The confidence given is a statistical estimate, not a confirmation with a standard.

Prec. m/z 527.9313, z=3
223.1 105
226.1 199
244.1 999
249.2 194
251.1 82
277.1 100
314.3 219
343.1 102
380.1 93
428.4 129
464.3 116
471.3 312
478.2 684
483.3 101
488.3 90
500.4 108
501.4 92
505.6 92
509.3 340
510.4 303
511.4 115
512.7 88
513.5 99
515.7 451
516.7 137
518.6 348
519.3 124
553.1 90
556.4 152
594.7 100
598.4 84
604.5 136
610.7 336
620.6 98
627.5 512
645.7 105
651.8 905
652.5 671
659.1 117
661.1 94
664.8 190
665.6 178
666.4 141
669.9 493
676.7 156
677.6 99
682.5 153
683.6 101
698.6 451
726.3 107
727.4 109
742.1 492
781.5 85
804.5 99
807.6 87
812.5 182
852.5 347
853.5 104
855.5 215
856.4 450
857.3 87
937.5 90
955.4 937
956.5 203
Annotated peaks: 244.1 -> y2, 471.3 -> y5, 627.5 -> y7, 314.3 -> y7++, 855.5 -> y9, 428.4 -> y9++, 251.1 -> b2, 380.1 -> b3, 727.4 -> b6, 856.4 -> b7, 955.4 -> b8, 478.2 -> b8++, 556.4 -> b10++, 620.6 -> b12++, 669.9 -> b13++, 937.5 -> b8-H2O, 223.1 -> a2, 857.3 -> b7 13C, 956.5 -> b8 13C
Assignment: SYEFAEEVVGGAVPK 0.99
PTMs: none
Monoisotopic mass: 1580.7722 Da
Mass error: -0.1 ppm
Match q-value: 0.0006
From protein: Elongation factor G (SAMN02745229_02341, A0A1M5ZJ88)
Location: 515-529
Organism: Butyrivibrio fibrisolvens
Precursor neutral mass: 1580.772 Da

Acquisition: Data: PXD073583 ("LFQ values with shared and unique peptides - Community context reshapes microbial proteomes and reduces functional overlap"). The sample: medium: YCFA medium. The protein sample was treated with trypsin for digestion. Fragmentation | CID. MS2 resolution: low (0.5 m/z tolerance).